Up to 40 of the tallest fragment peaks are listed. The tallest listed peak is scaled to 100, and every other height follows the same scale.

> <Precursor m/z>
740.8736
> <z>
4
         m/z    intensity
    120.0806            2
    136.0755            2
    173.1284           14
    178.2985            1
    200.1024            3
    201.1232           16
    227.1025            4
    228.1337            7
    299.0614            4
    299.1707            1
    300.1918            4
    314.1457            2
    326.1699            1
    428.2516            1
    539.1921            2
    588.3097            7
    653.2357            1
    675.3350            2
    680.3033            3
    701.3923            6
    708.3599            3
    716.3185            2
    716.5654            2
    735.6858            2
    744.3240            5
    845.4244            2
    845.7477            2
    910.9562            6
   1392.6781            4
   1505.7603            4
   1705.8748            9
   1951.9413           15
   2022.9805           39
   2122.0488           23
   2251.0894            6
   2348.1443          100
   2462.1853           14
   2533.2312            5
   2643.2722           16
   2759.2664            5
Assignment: SLVQANPEVAMDSIIHMTQH[Carbamidomethyl]ISPTQR
Chance of being right: 35%
Other possibilities: SLVQANPEVAMDSIIH[Carbamidomethyl]MTQHISPTQR - 30%; SLVQANPEVAMDSIIHM[Carbamidomethyl]TQHISPTQR - 10%
Too few site-determining ions to place the modification firmly.
Neutral mass: 2959.465 Da
What each peak is under the best match:
ion	m/z
a2	173.13
internal QA	200.10
b2	201.12
internal PE	227.10
internal VQ	228.13
internal VQA	299.17
b3	300.19
internal QAN	314.15
internal PEV	326.17
b4	428.25
y5	588.31
y6	701.39
y15^2+	910.96
y11	1392.68
y12	1505.76
y16	1951.94
y17	2022.98
y18	2122.05
y19	2251.09
y20	2348.14
y21	2462.19
y22	2533.23
y23-18	2643.27

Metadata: The sample material stems from Homo sapiens. The protein sample was treated with trypsin for digestion. Instrument used: Orbitrap Fusion Lumos. These are deconvoluted peaks, so an ion of higher charge, the precursor included, can appear at its 1+ m/z.